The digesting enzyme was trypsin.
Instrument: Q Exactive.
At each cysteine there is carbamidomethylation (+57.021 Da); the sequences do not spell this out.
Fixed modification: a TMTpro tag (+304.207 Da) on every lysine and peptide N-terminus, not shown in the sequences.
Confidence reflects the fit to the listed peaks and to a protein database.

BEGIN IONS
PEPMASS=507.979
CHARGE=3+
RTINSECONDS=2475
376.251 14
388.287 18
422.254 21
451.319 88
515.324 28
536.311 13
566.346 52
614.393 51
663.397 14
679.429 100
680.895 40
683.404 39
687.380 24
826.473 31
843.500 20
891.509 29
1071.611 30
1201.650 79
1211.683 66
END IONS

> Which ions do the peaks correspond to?
376.251 b(1), 422.254 b(5) 2+, 451.319 y(1), 515.324 b(2)-NH3, 536.311 b(7) 2+, 566.346 y(2), 614.393 b(3)-NH3, 679.429 y(3), 826.473 b(5)-NH3, 843.500 b(5), 891.509 y(5), 1071.611 b(7)

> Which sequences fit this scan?
ARVPDLDK [high, 99%]

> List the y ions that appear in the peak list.
y1, y2, y3 and y5.

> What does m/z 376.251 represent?
For m/z 376.251, the assignment is b(1): the first residue (A), charge 1+.

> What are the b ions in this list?
b1, b5 and b7.

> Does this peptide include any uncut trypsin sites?
1, after R2.